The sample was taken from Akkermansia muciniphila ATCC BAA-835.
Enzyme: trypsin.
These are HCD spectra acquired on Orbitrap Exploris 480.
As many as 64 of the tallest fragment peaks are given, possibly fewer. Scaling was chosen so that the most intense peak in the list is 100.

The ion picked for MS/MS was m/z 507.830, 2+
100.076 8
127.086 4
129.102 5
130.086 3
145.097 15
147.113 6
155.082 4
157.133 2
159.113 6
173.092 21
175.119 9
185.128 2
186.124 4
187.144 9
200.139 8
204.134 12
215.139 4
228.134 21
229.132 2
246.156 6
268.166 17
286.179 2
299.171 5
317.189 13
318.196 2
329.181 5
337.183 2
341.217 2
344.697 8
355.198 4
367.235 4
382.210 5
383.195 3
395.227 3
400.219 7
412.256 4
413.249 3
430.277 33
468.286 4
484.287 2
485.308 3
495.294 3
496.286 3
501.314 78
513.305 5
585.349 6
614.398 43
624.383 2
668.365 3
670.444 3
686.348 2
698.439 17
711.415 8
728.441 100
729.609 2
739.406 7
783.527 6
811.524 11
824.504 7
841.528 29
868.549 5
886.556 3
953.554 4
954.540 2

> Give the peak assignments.
129.102 is y1-H2O, 130.086 is y1-NH3, 147.113 is y1, 186.124 is y2-H2O, 204.134 is y2, 585.349 is b5, 670.444 is a6, 698.439 is b6, 728.441 is y7-NH3, 783.527 is a7, 811.524 is b7, 868.549 is b8

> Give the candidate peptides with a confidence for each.
#1 IRAMLLLGK (prob. 0.98)
Probable co-eluting peptide: ATINLALAAR [z=2] - 173.092 is b2, 175.119 is y1, 246.156 is y2, 286.179 is b3, 400.219 is b4, 430.277 is y4, 501.314 is y5, 513.305 is b5, 614.398 is y6, 841.528 is y8